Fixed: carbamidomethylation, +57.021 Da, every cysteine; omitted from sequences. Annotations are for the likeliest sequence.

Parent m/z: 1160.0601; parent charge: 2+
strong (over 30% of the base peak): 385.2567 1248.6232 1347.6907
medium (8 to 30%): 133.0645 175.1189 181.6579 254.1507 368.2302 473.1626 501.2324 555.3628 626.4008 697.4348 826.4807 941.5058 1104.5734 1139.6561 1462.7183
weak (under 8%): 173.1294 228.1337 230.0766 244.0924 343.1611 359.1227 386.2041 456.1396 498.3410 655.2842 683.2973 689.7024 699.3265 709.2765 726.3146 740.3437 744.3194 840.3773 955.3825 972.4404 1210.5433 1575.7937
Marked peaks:
y1 175.1189
y3 385.2567
y4 498.3410
y5 555.3628
y6 626.4008
y7 697.4348
y8 826.4807
y9 941.5058
y10 1104.5734
y12 1248.6232
y13 1347.6907
y14 1462.7183
y15 1575.7937
b4 386.2041
b5 501.2324
b7 744.3194
b9 972.4404
y3-17 368.2302
b3-18 254.1507
b7-18 726.3146
b8-17 840.3773
LN internal 228.1337
ND internal 230.0766
DQ internal 244.0924
LND internal 343.1611
DQD internal 359.1227
NDQD internal 473.1626
Candidate sequences:
1) ASLNDQDLDVSGYDEAAGIPLR (confident)
Error: +1.3 ppm
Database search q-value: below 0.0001
Protein's organism: Mycobacterium tuberculosis
Observed mass: 2318.106 Da

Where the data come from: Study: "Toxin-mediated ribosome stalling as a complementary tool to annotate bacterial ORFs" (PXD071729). Taxon: Mycobacterium tuberculosis H37Rv. The digesting enzyme was trypsin. Data were collected on Orbitrap Eclipse.